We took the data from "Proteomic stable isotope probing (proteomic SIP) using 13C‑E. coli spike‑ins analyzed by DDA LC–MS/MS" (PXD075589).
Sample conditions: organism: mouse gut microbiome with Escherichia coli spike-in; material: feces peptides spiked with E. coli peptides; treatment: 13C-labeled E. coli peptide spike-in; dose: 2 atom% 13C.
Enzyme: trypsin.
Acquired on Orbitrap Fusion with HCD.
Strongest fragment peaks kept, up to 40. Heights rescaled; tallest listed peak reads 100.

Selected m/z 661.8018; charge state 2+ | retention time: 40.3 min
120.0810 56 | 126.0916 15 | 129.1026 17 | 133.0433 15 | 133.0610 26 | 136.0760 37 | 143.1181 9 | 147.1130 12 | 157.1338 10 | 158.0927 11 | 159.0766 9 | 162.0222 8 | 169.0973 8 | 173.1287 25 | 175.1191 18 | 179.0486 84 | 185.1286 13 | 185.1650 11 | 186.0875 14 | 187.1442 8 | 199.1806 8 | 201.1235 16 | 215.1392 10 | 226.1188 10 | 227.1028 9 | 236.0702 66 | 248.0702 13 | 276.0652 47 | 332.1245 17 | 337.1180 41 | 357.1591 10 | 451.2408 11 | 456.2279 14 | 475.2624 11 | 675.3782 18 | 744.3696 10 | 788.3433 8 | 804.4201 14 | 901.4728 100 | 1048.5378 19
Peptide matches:
1) LASC[Carbamidomethyl]PAGMVVTGC[Carbamidomethyl] (moderate)
Explained peaks:
| m/z | ion |
|---|---|
| 179.0486 | y1+ |
| 236.0702 | y2+ |
| 337.1180 | y3+ |
| 133.0433 | imm C(cam) |
| 456.2279 | int. PAGMV |
| 185.1286 | b2+ |
| 157.1338 | a2+ |
| 226.1188 | int. PAG |
| 357.1591 | int. PAGM |
| 788.3433 | b8+ |